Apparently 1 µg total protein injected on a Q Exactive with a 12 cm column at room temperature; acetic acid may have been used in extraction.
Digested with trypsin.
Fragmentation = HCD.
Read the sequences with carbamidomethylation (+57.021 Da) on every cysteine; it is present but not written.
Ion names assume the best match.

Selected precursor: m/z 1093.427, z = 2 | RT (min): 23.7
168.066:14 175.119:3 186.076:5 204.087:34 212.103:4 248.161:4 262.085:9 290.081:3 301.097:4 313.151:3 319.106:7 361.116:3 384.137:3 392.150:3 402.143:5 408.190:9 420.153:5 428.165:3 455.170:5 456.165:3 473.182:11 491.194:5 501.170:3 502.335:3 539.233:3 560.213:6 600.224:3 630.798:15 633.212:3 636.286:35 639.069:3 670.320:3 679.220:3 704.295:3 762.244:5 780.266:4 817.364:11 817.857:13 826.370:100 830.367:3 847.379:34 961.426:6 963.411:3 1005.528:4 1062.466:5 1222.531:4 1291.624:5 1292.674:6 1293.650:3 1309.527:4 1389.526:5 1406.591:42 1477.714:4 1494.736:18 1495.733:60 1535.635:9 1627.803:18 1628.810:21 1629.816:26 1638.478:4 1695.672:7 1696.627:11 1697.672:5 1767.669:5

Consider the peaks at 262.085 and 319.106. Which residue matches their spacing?
Gap: 57.021 | Match: glycine (G) | Residue mass: 57.021

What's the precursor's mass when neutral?
2184.839 Da, i.e. (m/z − 1.00728) × 2.

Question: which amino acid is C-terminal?
K = lysine.

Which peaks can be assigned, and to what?
248.16 -> y2, 262.09 -> b2, 301.10 -> b3-H2O, 313.15 -> internal TNP, 319.11 -> b3, 361.12 -> internal ACE, 402.14 -> b4-H2O, 408.19 -> y3, 420.15 -> b4, 473.18 -> b5-H2O, 491.19 -> b5, 539.23 -> y4, 560.21 -> internal PSCTN, 600.22 -> internal PNPMC, 633.21 -> b6-H2O, 636.29 -> y5, 762.24 -> b7-H2O, 780.27 -> b7, 830.37 -> y7-NH3, 847.38 -> y7, 961.43 -> y8, 1062.47 -> y9, 1309.53 -> y11, 1406.59 -> y12, 1535.64 -> y13, 1695.67 -> y14

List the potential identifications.
TCGTACEPSCTNPNPMCTK
Estimated probability: 0.99
Alternatives: none in contention